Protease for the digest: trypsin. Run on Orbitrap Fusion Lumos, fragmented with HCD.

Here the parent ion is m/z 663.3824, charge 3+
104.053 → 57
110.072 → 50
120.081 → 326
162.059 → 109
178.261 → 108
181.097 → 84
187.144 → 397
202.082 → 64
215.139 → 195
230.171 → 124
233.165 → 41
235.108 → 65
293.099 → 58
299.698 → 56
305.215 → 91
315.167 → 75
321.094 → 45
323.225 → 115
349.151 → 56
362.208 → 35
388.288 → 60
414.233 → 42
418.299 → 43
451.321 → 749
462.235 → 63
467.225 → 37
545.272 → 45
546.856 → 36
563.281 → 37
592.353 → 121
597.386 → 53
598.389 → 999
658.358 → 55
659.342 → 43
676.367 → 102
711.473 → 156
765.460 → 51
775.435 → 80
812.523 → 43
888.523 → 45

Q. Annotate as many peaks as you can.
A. 120.081 is immonium F, 187.144 is a2, 202.082 is int. SN, 215.139 is b2, 235.108 is int. FS, 299.698 is y2^2, 305.215 is cleaved tag, 315.167 is int. SNI, 349.151 is int. FSN, 362.208 is b3, 414.233 is int. SNIV, 451.321 is y1, 462.235 is int. LFSN, 545.272 is b5-H2O, 563.281 is b5, 598.389 is y2, 658.358 is b6-H2O, 659.342 is b6-NH3, 676.367 is b6, 711.473 is y3, 775.435 is b7, 812.523 is y4, 888.523 is b8

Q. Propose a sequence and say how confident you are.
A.
  TLFSNIVLSGGSTLFK[TMTpro], probability 99%

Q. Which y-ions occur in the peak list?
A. y1, y2, y3 and y4.